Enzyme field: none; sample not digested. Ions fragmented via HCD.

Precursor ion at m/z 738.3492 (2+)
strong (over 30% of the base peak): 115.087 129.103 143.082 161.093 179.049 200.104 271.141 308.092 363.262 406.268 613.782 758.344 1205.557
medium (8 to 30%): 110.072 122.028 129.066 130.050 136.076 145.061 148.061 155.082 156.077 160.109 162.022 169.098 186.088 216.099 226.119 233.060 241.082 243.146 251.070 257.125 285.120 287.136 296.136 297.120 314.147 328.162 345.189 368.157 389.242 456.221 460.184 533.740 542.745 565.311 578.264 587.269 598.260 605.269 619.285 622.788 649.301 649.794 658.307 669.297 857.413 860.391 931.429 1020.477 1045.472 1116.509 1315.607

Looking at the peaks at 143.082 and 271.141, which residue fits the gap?
The residue mass of glutamine (Q) is 128.059, which matches the gap of 128.059.

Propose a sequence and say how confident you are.
AAQGQYVHTGSSGAAA, near certain

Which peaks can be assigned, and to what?
imm. H at 110.072, a2 at 115.087, GA internal at 129.066, imm. Y at 136.076, b2 at 143.082, GS internal at 145.061, y2 at 161.093, QG internal at 186.088, AQ internal at 200.104, SGA internal at 216.099, a3 at 243.146, AQG internal at 257.125, b3 at 271.141, SGAA internal at 287.136, HTG internal at 296.136, QGQ internal at 314.147, b4 at 328.162, b5 at 456.221, b13-H2O 2+ at 613.782, b6 at 619.285, b13 2+ at 622.788, b14-H2O 2+ at 649.301, b14-NH3 2+ at 649.794, b14 2+ at 658.307, y9 at 758.344, y10 at 857.413, y11 at 1020.477, y13 at 1205.557, b14 at 1315.607

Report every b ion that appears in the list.
b2, b3, b4, b5, b6, b13 and b14.